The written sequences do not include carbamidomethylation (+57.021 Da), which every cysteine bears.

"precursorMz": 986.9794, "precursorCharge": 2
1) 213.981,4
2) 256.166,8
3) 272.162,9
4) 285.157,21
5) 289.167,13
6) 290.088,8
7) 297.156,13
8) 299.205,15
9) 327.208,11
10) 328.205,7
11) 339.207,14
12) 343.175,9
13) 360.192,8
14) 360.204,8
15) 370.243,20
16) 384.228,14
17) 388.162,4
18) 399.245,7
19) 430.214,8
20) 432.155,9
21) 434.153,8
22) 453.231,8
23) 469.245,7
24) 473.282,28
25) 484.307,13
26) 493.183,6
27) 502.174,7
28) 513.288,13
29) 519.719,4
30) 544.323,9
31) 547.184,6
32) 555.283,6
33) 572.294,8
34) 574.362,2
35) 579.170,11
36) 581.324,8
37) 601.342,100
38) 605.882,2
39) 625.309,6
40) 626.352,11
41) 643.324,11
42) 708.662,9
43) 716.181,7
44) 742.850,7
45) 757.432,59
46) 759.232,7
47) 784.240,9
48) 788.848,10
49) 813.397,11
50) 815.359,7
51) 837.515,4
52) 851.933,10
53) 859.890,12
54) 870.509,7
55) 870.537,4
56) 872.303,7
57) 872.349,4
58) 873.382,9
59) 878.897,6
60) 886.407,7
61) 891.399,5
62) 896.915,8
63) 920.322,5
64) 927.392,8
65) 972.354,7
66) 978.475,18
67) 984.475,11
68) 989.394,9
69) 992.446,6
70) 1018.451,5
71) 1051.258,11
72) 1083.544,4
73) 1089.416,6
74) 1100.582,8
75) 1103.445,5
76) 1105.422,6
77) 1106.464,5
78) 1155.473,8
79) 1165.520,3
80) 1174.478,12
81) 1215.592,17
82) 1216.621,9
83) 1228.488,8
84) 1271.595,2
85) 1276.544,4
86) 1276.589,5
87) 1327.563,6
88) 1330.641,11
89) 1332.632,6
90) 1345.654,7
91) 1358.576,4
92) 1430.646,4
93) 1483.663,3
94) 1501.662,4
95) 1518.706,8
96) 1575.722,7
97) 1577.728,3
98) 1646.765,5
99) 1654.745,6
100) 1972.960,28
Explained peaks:
289.167	y2
360.204	y3
473.282	y4
544.323	y5
601.342	y6
757.432	y8
870.509	y9
1100.582	y11
1215.592	y12
1330.641	y13
1518.706	y15
1575.722	y16
1646.765	y17
256.166	b3
327.208	b4
643.324	b8
873.382	b10
1103.445	b12
343.175	y3-17
1083.544	y11-17
1501.662	y15-17
815.359	y17-17(2+)
886.407	y19-17(2+)
625.309	b8-18
978.475	p-17(2+)
1972.960	p
285.157	internal GVGA
Matches:
* AIAAAGGMDDDDLGVGALANR 99%
Calculated mass: 1971.9320 Da | Precursor mass error: +6.2 ppm | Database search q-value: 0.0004 | From protein: Protein kinase domain-containing protein (CHLRE_17g700133v5, A0A2K3CNV4)

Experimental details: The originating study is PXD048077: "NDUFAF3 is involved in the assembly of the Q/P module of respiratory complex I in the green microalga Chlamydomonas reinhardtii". The sample originates from Chlamydomonas reinhardtii. The sample: material: purified mitochondria; extract: immunoprecipitation eluate. Digestion protease: trypsin. Tandem mass spectra were obtained on Q Exactive.